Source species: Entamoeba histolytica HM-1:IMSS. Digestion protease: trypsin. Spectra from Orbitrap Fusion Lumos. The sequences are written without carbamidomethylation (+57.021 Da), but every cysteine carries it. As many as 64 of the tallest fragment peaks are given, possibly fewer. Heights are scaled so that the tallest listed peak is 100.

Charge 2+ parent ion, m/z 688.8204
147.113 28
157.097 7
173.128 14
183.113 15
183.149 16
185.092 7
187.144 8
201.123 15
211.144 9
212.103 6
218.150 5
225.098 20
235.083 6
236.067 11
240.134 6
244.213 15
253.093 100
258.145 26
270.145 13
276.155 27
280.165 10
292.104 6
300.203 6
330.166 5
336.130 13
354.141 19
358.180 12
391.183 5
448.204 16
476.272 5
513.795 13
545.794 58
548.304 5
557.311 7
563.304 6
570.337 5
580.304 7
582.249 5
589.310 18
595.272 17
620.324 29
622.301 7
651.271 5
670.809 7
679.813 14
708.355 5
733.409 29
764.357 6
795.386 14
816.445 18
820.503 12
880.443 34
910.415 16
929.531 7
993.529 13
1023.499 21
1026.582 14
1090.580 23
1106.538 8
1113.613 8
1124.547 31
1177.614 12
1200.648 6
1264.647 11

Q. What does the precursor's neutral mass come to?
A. 1375.626 Da [(m/z − 1.00728) × 2].

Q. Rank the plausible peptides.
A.
#1 DHTLDSLFGDEK, probability 99%

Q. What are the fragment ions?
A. y1 (147.11) | a2 (225.10) | b2-H2O (235.08) | b2 (253.09) | y2-H2O (258.15) | y2 (276.16) | int TLD (330.17) | b3-H2O (336.13) | b3 (354.14) | y3 (391.18) | y4 (448.20) | b5 (582.25) | y5 (595.27) | y11-H2O^2 (622.30) | b6-H2O (651.27) | parent-H2O^2 (679.81) | y6 (708.36) | b7-H2O (764.36) | y7 (795.39) | y8 (910.42) | y9 (1023.50) | y10-H2O (1106.54) | y10 (1124.55)
Probably co-isolated: ISSPLM(+15.99)LGSSIEK (2+, m/z 689.37): b2 (201.12) | y4 (476.27) | y5 (563.30) | y6 (620.32) | y7 (733.41) | y8 (880.44) | y9 (993.53) | y10 (1090.58) | y11 (1177.61) | y12 (1264.65)